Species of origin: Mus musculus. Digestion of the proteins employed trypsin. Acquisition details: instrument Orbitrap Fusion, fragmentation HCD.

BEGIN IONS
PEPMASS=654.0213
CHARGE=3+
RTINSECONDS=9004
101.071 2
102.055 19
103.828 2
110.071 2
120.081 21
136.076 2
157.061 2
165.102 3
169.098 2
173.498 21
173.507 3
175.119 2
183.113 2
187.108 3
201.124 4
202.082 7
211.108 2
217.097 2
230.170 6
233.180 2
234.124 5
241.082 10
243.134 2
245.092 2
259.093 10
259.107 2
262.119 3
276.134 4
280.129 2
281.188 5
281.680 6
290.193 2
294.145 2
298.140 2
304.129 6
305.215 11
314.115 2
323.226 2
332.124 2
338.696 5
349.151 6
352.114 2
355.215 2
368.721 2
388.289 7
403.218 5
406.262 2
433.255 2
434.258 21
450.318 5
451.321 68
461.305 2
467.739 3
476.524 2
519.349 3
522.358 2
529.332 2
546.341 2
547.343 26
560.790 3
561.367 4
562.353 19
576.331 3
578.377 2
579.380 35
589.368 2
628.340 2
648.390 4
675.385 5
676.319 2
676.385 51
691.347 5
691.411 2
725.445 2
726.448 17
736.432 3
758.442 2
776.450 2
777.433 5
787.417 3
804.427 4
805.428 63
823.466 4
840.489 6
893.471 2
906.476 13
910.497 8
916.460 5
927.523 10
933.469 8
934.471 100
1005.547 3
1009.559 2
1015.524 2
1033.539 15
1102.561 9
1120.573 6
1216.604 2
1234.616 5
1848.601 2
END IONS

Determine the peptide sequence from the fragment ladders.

Precursor m/z 654.0213 at 3+ works out to 1959.042 Da neutral mass.

y ladder, read from the C-terminal end, beginning with water plus a proton (19.018):
y1 451.321: +432.303 = K(+304.21)
y2 579.380: +128.059 = Q
y3 726.448: +147.068 = F
y4 840.489: +114.041 = N
y5 927.523: +87.034 = S
What remains between the final y ion and the whole peptide (MH+)? 1032.53 = residues left unassigned

b ions, from the N-terminus, starting at a proton (1.007):
b1 434.258: +433.251 = E with the terminal +304.21
b2 547.343: +113.085 = L/I
b3 676.385: +129.042 = E
b4 805.428: +129.043 = E
b5 934.471: +129.043 = E
b6 1033.539: +99.068 = V
b7 1120.573: +87.034 = S
b8 1234.616: +114.043 = N
Between the last b ion and the whole peptide (MH+ - H2O): 707.42 = residues left unassigned

The assignment is [TMTpro]-ELEEEVSNFQK[TMTpro], and calculation gives its mass as 1959.045 Da. Note that the steps do not separate L from I.

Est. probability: 0.99
Peaks accounted for: {"b5": 934.471, "y1": 451.321, "b4": 805.428, "b3": 676.385, "y2": 579.380, "b2": 547.343, "b1": 434.258, "immonium F": 120.081, "immonium E": 102.055, "y2-NH3": 562.353, "y3": 726.448, "b6": 1033.539, "a5": 906.476, "whole tag": 305.215, "EE internal": 259.093, "EE-H2O internal": 241.082, "y5": 927.523, "b7-H2O": 1102.561, "y5-NH3": 910.497, "SN internal": 202.082, "SNF internal": 349.151, "y4": 840.489, "y2-NH3++": 281.680, "b7": 1120.573, "NF-CO internal": 234.124, "b8": 1234.616, "a4": 777.433, "b5-H2O": 916.460, "y4-NH3": 823.466, "a3": 648.390, "y2-H2O": 561.367, "FQ internal": 276.134, "VS internal": 187.108, "NF internal": 262.119, "a6": 1005.547, "b4-H2O": 787.417, "a2": 519.349, "b6-H2O": 1015.524, "a1": 406.262, "b8-H2O": 1216.604, "y6-NH3": 1009.559, "VS-H2O internal": 169.098, "b2-H2O": 529.332, "LE internal": 243.134, "immonium Q": 101.071, "y3-NH3++": 355.215, "y2++": 290.193}